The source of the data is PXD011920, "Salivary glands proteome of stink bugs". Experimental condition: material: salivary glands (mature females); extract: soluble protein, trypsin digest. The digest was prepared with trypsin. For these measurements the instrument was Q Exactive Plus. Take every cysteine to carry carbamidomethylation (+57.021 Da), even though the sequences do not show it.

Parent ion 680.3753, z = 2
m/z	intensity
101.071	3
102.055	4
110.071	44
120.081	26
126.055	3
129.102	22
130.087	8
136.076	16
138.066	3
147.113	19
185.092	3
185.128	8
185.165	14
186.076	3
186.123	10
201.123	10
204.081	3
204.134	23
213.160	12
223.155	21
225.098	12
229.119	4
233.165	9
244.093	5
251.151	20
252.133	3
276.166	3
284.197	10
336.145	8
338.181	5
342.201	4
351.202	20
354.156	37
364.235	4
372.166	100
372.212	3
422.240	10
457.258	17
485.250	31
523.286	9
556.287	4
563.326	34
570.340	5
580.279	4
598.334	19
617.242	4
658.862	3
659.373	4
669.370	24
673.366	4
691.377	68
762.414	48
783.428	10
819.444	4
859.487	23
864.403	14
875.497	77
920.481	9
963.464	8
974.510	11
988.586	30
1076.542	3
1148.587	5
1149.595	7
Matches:
1. FSHILAPATAFGK, 99%
Mass error: +1.0 ppm | Matched intensity: 77% | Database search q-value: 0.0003 | Neutral mass: 1358.736 Da | Stretches of unproven order: F1-S2, P7-A8
Fragment ions: 110.071 -> immonium H | 120.081 -> immonium F | 129.102 -> y1-H2O | 130.087 -> y1-NH3 | 147.113 -> y1 | 185.128 -> internal-LA | 186.123 -> y2-H2O | 204.134 -> y2 | 223.155 -> internal-HI-CO | 225.098 -> internal-SH | 251.151 -> internal-HI | 338.181 -> internal-SHI | 351.202 -> y3 | 354.156 -> b3-H2O | 364.235 -> internal-HIL | 372.166 -> b3 | 422.240 -> y4 | 457.258 -> a4 | 485.250 -> b4 | 523.286 -> y5 | 563.326 -> y11(2+) | 570.340 -> a5 | 598.334 -> b5 | 669.370 -> b6 | 673.366 -> y7-H2O | 691.377 -> y7 | 762.414 -> y8 | 819.444 -> b8-H2O | 875.497 -> y9 | 988.586 -> y10